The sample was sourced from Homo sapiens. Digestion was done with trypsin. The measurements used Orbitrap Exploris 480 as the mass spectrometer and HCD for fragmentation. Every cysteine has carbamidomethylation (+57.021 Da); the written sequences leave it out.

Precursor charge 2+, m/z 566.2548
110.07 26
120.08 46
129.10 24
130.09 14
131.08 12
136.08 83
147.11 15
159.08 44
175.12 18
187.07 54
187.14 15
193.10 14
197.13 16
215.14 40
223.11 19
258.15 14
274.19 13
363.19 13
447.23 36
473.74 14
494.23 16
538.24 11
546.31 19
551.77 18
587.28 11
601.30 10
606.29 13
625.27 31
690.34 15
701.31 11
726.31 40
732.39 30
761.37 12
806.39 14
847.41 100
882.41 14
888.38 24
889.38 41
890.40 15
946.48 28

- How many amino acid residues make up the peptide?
  Its length is 9 residues.

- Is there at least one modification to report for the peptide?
  No reportable modification.

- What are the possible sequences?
  ELYTMMTDK (99%)

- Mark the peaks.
  y_1-H2O = 129.10 | y_1-NH3 = 130.09 | imm(Y) = 136.08 | y_1 = 147.11 | a_2 = 215.14 | y_3 = 363.19 | y_4 = 494.23 | y_5 = 625.27 | y_6 = 726.31 | y_7 = 889.38

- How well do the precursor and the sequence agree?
  Theoretical m/z = 566.2567, thus error = -3.3 ppm.

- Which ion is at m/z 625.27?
  The annotation at m/z 625.27 is y_5, which stands for the last 5 residues (MMTDK), charge 1+.